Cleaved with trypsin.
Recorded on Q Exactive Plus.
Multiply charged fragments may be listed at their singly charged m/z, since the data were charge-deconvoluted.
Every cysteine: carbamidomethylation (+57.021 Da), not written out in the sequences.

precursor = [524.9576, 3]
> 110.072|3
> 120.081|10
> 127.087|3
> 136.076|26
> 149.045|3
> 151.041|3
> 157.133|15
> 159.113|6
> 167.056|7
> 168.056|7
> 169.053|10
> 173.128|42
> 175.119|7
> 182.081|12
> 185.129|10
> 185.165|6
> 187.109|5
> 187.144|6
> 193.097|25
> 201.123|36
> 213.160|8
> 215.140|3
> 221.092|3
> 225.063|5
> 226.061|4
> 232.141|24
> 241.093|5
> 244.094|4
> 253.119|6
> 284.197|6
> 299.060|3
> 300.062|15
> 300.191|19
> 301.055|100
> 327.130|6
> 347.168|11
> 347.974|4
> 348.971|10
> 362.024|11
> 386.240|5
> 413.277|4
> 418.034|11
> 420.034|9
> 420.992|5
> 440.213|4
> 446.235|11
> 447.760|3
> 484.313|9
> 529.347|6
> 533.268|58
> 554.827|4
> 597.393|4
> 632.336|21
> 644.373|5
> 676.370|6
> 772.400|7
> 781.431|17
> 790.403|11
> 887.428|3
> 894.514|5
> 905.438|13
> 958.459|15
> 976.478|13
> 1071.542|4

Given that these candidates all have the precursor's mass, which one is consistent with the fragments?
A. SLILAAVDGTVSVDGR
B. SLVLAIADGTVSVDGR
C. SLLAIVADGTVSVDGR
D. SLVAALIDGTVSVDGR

B, namely SLVLAIADGTVSVDGR.

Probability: 0.99
Fragment matches:
m/z 175.12: y1+ +R
m/z 232.14: y2+ +G
m/z 347.17: y3+ +D
m/z 446.24: y4+ +V
m/z 533.27: y5+ +S
m/z 632.34: y6+ +V
m/z 790.40: y8+ +GT
m/z 905.44: y9+ +D
m/z 976.48: y10+ +A
m/z 201.12: b2+ +SL
m/z 300.19: b3+ +V
m/z 413.28: b4+ +L
m/z 484.31: b5+ +A
m/z 597.39: b6+ +I
m/z 772.40: y8-H2O+
m/z 887.43: y9-H2O+
m/z 958.46: y10-H2O+
m/z 1071.54: y11-H2O+
m/z 173.13: a2+
m/z 157.13: LA-CO internal
m/z 159.11: VS-CO internal
m/z 185.13: LA internal
m/z 185.17: LV-CO internal
m/z 187.11: VS internal
m/z 213.16: LV internal
m/z 244.09: ADG internal
m/z 284.20: VLA internal